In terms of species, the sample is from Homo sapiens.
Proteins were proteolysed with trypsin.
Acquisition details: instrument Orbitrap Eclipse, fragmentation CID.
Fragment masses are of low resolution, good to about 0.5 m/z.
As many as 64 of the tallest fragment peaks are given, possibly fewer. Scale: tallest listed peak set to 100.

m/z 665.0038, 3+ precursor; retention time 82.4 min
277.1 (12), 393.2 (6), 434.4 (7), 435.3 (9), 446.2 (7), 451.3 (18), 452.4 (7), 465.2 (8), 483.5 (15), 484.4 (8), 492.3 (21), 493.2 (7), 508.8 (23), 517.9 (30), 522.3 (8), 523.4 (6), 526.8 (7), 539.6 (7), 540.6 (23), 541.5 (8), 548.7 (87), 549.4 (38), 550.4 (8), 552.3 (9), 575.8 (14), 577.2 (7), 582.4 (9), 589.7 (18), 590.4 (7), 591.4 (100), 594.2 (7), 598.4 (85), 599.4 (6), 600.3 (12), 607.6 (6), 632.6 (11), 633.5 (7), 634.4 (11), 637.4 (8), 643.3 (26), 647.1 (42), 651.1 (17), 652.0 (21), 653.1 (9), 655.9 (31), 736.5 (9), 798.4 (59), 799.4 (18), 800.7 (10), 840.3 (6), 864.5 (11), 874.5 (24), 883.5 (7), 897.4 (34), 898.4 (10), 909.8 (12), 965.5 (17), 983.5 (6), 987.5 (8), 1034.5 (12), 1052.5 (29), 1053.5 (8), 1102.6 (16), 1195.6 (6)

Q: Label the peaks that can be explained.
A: 548.7 [b7(2+)]; 598.4 [y10(2+) or b8(2+)]; 798.4 [y6 or b4]; 897.4 [y7]; 655.9 [y11(2+)]; 874.5 [b12(2+)]; 651.1 [y5]; 965.5 [b6-18]; 909.8 [b13(2+)]; 634.4 [y5-17]; 898.4 [y7 isotope]; 736.5 [b10(2+)]; 522.3 [y4]; 983.5 [b6]; 393.2 [y3]

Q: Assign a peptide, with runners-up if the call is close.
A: [+304.2071]-SYQDANLVFEEFAR
Posterior probability: 0.99
Also possible: none

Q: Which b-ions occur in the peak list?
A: b6, b7, b10, b12 and b13.